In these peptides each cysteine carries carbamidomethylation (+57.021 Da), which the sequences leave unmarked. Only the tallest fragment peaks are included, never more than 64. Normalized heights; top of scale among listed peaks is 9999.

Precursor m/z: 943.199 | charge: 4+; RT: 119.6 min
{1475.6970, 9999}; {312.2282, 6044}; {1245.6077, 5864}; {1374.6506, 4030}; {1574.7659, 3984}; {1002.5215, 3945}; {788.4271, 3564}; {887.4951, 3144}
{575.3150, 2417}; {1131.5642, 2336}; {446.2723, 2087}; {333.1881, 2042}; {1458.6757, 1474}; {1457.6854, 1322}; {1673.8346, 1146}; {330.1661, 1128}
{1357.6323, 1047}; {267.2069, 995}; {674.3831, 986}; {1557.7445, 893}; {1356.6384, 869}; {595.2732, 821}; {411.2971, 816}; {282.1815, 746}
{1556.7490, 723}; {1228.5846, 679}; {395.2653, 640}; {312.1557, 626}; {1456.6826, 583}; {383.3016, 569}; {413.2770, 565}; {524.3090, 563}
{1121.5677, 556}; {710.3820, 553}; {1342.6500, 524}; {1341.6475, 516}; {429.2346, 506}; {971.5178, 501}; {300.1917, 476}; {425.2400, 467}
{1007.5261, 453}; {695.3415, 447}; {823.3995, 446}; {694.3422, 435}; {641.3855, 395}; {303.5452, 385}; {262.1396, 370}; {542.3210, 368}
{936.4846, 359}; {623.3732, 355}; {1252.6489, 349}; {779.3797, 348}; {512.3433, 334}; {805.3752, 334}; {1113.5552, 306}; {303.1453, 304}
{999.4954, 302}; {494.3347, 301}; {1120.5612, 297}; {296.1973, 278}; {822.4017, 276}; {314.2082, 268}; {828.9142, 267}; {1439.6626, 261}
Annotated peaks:
- 262.1396: y2
- 710.3820: y6
- 1252.6489: y12
- 788.4271: y15-NH3++
Hits:
* AAELEGEFAEMNGWNAEADAANLLSGLGIDPTLHDK, 0.60
Likely also present: VLVVTENEDVNVELSAR/2 at m/z 943.50, with b3 312.2282, y3 333.1881, b4 411.2971, y4 446.2723, b5 512.3433, y5 575.3150, b6 641.3855, y6 674.3831, y8 887.4951, b9 999.4954, y9 1002.5215, y10 1131.5642, y11 1245.6077, y12 1374.6506, y13 1475.6970, y14 1574.7659, y15 1673.8346

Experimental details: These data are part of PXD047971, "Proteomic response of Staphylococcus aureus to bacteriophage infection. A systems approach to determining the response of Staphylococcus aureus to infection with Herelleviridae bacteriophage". Sample source (organism): Staphylococcus aureus. Experimental condition: strain: SA191REV (sequence type 239); material: cells; medium: LB. The protease used was trypsin. The data come from Q Exactive HF.